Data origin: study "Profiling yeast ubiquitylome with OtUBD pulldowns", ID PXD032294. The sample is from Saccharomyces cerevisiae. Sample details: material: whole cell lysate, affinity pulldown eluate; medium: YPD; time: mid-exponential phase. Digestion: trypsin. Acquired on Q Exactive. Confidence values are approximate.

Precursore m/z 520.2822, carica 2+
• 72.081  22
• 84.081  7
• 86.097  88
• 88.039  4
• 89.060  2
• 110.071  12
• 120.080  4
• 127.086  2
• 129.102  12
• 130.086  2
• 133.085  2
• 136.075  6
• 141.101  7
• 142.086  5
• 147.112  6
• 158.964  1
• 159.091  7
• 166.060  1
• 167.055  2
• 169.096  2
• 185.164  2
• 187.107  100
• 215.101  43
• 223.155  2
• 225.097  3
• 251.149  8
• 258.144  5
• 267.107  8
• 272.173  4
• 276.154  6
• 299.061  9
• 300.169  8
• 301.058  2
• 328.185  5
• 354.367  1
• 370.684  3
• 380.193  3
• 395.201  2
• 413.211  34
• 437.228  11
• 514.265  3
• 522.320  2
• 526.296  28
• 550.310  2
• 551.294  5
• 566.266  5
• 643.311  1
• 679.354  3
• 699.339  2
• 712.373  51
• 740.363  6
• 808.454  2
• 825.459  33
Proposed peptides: {"DVIWLHEK": "99%"}
Elemental formula: C49H74N12O13 | Theoretical neutral mass: 1038.5498 Da | Error: +0.0 ppm | Explained intensity: 87% | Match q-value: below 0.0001 | Source protein: V-type proton ATPase subunit H (VMA13, P41807) | Protein positions: 201-208 | Order taken from the database: D1-V2
Labelled peaks:
Imm-V 72.081
Imm-K-NH3 84.081
Imm-L/I 86.097
a1 88.039
Imm-H 110.071
y1-H2O 129.102
y1-NH3 130.086
y1 147.112
Imm-W 159.091
a2 187.107
b2 215.101
internal-LH-CO 223.155
internal-LH 251.149
y2-H2O 258.144
internal-HE 267.107
internal-IW-CO 272.173
y2 276.154
internal-IW 300.169
b3 328.185
internal-LHE 380.193
y3-H2O 395.201
y3 413.211
internal-WLH 437.228
b4 514.265
y4 526.296
internal-IWLH 550.310
internal-WLHE 566.266
y5 712.373
y6 825.459